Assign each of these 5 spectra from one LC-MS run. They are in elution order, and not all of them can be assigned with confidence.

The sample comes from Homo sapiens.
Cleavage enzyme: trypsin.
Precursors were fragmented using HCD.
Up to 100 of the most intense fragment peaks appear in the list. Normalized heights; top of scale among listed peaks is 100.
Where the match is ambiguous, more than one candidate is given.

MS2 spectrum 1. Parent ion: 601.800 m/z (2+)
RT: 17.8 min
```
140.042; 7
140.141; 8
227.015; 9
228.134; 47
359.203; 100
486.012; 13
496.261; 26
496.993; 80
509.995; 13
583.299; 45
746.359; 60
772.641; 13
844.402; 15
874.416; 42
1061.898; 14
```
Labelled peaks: {"y3": 359.20, "y4": 496.26, "y5": 583.30, "y6": 746.36, "y7": 874.42, "b2": 228.13, "b7": 844.40}
Rank 1: INTQYSHPSR
Confidence: very strong
PTMs: none | Taxon: Homo sapiens

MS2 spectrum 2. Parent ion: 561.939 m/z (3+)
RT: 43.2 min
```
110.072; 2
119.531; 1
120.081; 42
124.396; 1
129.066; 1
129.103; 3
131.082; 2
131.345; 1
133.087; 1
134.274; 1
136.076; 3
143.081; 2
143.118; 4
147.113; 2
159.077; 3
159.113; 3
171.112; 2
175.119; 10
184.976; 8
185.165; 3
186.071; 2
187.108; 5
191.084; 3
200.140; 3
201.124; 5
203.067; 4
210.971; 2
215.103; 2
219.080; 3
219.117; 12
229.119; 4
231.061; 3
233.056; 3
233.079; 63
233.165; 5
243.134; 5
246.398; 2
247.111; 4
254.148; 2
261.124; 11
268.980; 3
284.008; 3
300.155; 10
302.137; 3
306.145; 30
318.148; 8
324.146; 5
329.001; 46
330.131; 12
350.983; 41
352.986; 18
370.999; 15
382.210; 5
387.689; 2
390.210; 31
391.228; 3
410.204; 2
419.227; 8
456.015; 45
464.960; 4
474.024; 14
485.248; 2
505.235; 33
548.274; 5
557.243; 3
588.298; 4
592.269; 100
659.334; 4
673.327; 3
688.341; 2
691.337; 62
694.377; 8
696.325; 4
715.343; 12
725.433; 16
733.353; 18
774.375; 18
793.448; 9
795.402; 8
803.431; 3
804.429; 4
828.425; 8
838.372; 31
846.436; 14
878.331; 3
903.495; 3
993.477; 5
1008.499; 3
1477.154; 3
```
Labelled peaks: {"y1": 175.12, "y3": 390.21, "y4": 505.24, "y5": 592.27, "y6": 691.34, "y7": 838.37, "b2": 159.08, "b3": 306.15, "b4": 419.23, "b5": 548.27, "b7": 733.35, "b8": 846.44, "b9": 993.48, "y6-H2O": 673.33, "y7-CH4SO": 774.38, "b7-H2O": 715.34, "b8-H2O": 828.43, "a2": 131.08, "GL-CO internal": 143.12, "VS-CO internal": 159.11, "GL internal": 171.11, "VS internal": 187.11, "SD internal": 203.07, "M(ox)V-CO internal": 219.12, "LE internal": 243.13, "M(ox)V internal": 247.11, "VSD internal": 302.14, "GLM(ox) internal": 318.15, "immonium F": 120.08}
Rank 1: TGFLEQGLM(ox)VSDTNR
Confidence: very strong
PTMs: oxidation on M9 | Taxon: Homo sapiens

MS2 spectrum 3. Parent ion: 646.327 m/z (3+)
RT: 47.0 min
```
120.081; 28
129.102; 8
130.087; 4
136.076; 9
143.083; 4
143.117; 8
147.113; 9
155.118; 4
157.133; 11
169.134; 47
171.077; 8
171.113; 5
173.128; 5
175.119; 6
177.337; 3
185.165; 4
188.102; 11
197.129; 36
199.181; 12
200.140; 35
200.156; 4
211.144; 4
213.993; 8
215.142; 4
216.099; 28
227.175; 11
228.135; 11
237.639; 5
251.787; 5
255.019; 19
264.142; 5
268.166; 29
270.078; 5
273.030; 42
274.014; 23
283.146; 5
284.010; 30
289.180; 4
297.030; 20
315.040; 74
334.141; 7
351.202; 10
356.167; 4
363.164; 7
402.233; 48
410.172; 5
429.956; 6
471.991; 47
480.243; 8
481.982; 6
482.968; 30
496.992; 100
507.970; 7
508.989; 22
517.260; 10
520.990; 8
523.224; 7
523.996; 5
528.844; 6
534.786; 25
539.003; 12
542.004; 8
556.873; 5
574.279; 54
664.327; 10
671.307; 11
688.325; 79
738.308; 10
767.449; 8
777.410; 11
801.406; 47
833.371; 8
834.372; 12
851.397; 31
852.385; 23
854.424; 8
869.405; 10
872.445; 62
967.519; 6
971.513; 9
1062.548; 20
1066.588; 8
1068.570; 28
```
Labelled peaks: {"y1": 147.11, "y4": 402.23, "y5": 517.26, "y6": 574.28, "y7": 688.33, "y8": 801.41, "y9": 872.45, "y10": 971.51, "y11": 1068.57, "y11 2+": 534.79, "b2": 216.10, "b3": 363.16, "b7": 869.41, "y1-H2O": 129.10, "y1-NH3": 130.09, "y9-H2O": 854.42, "b6-H2O": 738.31, "b7-H2O": 851.40, "b7-NH3": 852.39, "a2": 188.10, "PVA internal": 268.17, "immonium F": 120.08, "immonium Y": 136.08}
Rank 1: NTFYETLPVAINGN(deam)GPTK
Confidence: very strong
PTMs: deamidation on N14 | Taxon: Homo sapiens

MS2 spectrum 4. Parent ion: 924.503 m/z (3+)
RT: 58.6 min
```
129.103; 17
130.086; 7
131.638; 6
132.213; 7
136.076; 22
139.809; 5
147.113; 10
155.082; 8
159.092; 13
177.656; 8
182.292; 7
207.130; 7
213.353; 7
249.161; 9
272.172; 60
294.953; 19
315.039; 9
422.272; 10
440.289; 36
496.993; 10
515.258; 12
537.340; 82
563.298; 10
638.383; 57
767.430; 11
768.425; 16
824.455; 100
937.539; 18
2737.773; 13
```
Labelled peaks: {"y1": 147.11, "y4": 440.29, "y5": 537.34, "y6": 638.38, "y7": 767.43, "y8": 824.46, "y9": 937.54, "b6": 768.43, "y1-H2O": 129.10, "y1-NH3": 130.09, "immonium Y": 136.08, "immonium W": 159.09}
Rank 1: KYIYSLYWSTLTLTTIGETPPPVK
Confidence: strong
PTMs: none | Taxon: Homo sapiens

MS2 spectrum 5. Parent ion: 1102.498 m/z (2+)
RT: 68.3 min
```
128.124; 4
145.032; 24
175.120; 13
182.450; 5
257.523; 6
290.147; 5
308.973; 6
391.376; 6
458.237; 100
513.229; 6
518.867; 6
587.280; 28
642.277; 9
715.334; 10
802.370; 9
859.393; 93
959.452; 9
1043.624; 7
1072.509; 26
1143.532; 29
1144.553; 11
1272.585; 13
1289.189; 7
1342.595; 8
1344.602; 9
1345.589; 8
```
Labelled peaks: {"y1": 175.12, "y2": 290.15, "y4": 458.24, "y5": 587.28, "y6": 715.33, "y7": 802.37, "y8": 859.39, "y10": 1072.51, "y11": 1143.53, "b13": 1344.60, "b5-H2O": 513.23, "b6-H2O": 642.28}
Rank 1: EVSSQESNAQANVGSQEPADR as its M+1 isotope
Confidence: moderate
Alternatives: EVSSQESNAQ(deam)ANVGSQEPADR [very weak]
Taxon: Homo sapiens